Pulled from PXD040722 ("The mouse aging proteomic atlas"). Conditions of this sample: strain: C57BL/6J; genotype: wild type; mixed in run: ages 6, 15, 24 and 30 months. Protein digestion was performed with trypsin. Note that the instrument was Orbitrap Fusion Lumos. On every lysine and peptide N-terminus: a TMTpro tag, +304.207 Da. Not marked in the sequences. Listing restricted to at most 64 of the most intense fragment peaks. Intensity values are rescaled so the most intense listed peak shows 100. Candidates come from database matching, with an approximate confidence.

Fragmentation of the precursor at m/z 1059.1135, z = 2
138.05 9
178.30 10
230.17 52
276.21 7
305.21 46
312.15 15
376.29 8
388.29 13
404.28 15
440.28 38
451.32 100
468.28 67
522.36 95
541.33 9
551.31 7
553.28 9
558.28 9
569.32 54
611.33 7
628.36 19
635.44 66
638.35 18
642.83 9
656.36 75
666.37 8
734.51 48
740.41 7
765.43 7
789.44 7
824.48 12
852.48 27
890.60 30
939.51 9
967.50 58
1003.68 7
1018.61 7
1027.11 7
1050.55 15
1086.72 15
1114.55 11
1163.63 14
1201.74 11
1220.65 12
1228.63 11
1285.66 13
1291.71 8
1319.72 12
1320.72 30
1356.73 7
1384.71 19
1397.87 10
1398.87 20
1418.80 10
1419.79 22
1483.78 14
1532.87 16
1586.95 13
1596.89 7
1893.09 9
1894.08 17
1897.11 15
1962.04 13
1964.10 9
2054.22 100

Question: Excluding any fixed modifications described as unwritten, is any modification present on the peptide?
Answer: Yes. Mods: oxidation on M7.

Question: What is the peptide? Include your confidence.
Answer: YTSPVDM[+15.9949]LGVVLAK
Chance of being right: 0.99

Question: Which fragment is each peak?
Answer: y1 451.32, y2 522.36, b3 656.36, b1 468.28, y3 635.44, b6 967.50, b2 569.32, y4 734.51, cleaved tag 305.21, a1 440.28, y6 890.60, b5 852.48, a3 628.36, b3-18 638.35, b7-64 1050.55, y8-64 1086.72, int. PVD 312.15, b8-64 1163.63, a5 824.48, b9-64 1220.65, b10-64 1319.72, b7 1114.55, y9-64 1201.74, y11-64 1397.87, a6 939.51, a2 541.33, p-64(2+) 1027.11, y7 1003.68, b2-18 551.31

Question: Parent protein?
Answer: Nebulin (Neb, A0A571BF58), residues 2352 to 2365.

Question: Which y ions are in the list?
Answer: y1, y2, y3, y4, y6 and y7.